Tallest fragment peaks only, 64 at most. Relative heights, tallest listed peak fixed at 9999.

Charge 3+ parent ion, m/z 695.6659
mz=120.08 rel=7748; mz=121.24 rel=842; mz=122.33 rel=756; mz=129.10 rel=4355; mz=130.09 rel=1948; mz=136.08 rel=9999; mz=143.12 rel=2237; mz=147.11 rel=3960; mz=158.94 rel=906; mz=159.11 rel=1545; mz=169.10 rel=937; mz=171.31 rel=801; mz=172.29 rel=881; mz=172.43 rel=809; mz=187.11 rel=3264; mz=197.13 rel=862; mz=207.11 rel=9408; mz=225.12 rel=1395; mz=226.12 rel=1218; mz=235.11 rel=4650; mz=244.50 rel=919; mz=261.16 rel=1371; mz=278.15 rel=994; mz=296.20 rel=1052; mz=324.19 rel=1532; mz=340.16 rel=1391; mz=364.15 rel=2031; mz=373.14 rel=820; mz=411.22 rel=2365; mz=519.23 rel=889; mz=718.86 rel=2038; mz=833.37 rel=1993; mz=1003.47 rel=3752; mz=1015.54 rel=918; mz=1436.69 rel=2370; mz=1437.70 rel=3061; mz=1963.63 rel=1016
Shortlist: {"(-17.03)-QLVSPAGNQGFGLNAEEENK": 0.90}
Molecular formula: C89H137N25O33
Monoisotopic mass: 2083.9811 Da
Precursor error: -2.5 ppm
Explained intensity: 62%
Backbone bonds with an ion: 9 of 19
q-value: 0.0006
Protein: Aconitate hydratase A (citB, P09339)
Location: 404-423
Neutral mass: 2083.976 Da
Fragment annotation: {"120.08": "immonium F", "129.10": "y1-H2O", "130.09": "y1-NH3", "147.11": "y1", "159.11": "int VS-CO", "169.10": "int PA", "187.11": "int VS", "197.13": "a2", "207.11": "b2-H2O", "225.12": "b2", "226.12": "int PAG", "261.16": "y2", "296.20": "a3", "324.19": "b3", "340.16": "int PAGN", "411.22": "b4", "519.23": "y4", "833.37": "y7", "1003.47": "y9", "1437.70": "b15"}

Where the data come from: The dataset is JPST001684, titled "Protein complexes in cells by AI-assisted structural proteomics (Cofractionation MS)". The sample was sourced from Bacillus subtilis subsp. subtilis str. 168. Experimental condition: strain: 168. Digested with trypsin. Data acquired on Q Exactive.